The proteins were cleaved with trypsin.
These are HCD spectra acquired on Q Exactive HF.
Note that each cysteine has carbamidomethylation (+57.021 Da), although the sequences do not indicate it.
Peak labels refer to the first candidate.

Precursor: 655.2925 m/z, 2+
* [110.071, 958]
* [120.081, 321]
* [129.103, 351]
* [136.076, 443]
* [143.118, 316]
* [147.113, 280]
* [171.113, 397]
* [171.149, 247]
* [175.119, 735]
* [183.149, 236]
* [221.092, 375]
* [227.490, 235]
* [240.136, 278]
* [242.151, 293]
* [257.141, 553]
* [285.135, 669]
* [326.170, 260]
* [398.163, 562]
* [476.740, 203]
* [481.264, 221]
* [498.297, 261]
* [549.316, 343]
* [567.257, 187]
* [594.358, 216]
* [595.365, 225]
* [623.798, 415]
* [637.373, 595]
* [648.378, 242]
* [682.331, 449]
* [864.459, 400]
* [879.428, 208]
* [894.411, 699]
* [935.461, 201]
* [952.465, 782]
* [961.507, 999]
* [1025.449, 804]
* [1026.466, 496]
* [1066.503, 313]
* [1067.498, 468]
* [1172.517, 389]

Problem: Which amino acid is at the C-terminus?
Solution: That is arginine (R).

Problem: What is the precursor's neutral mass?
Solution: Evaluating 2 × (m/z − 1.00728) gives 1308.570 Da.

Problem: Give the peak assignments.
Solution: immonium H = 110.071; immonium F = 120.081; y1 = 175.119; a2 = 257.141; b2 = 285.135; b3-H2O = 398.163; y6 = 682.331; y8 = 894.411; y9 = 1025.449; y10 = 1172.517

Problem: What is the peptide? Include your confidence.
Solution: HFMPDTGMAFR
ID confidence: 0.99
Likely co-fragmented peptide: YGEPSEVFINR (2+, m/z 655.82): b2 = 221.092; y4 = 549.316; y5 = 648.378; y7 = 864.459; y8 = 961.507